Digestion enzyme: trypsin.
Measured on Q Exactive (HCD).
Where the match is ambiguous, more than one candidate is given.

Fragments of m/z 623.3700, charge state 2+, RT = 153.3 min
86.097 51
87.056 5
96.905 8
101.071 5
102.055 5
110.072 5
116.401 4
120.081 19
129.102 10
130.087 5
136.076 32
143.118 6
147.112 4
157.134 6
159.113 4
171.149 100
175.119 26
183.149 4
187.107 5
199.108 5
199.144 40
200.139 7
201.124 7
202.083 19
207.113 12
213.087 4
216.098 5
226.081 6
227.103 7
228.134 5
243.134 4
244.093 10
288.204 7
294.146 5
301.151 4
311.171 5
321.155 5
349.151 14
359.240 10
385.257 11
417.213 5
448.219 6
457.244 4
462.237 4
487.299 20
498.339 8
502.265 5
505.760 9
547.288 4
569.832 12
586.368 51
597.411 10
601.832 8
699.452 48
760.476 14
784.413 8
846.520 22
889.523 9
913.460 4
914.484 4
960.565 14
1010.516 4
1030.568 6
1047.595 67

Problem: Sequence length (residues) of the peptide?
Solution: It has 11 residues.

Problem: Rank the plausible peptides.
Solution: VVSNFIVQALR
Conf.: high

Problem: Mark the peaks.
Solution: 175.119 [y1], 288.204 [y2], 359.240 [y3], 487.299 [y4], 586.368 [y5], 699.452 [y6], 846.520 [y7], 960.565 [y8], 1047.595 [y9], 199.144 [b2], 547.288 [b5], 1030.568 [y9-NH3], 171.149 [a2], 159.113 [internal-VS-CO], 187.107 [internal-VS], 200.139 [internal-VQ-CO], 202.083 [internal-SN], 228.134 [internal-VQ], 301.151 [internal-VSN], 349.151 [internal-SNF], 448.219 [internal-VSNF], 462.237 [internal-SNFI], 86.097 [immonium L/I], 87.056 [immonium N], 101.071 [immonium Q], 120.081 [immonium F]

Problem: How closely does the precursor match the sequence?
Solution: With a calculated m/z of 623.3693, the error comes to +1.1 ppm.

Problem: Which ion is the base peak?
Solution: Ion a2 is the peak at m/z 171.149: the first 2 residues (VV), charge 1+, minus CO.